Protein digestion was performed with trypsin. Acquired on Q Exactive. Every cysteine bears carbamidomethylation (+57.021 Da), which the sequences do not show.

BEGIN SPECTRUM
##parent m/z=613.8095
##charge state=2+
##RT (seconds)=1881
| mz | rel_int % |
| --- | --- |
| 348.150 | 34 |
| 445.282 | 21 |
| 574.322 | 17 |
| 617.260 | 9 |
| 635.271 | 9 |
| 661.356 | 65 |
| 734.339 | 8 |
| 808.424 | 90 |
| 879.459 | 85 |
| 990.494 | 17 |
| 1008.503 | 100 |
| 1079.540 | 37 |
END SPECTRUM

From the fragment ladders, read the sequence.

Precursor: m/z 613.8095; charge: 2+; neutral mass: 1225.604 Da.

y ladder as read from the C-terminus, with water plus a proton (19.018) as the base:
y 445.282: +426.264 = a gap (residues unknown)
y 574.322: +129.040 = E
y 661.356: +87.034 = S
y 808.424: +147.068 = F
y 879.459: +71.035 = A
y 1008.503: +129.044 = E
y 1079.540: +71.037 = A
End of the y ladder to MH+: 147.07 = F

Partial sequence: FAEAFSE[426.264 Da].

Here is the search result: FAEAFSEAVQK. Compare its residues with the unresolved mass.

AVQK weighs 426.259, for the gap of 426.264.
The peptide's calculated mass is 1225.598 Da.

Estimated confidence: firm
Ions assigned: y9 = 1008.503, y7 = 808.424, y8 = 879.459, y6 = 661.356, y10 = 1079.540, y4 = 445.282, y5 = 574.322, y9-H2O = 990.494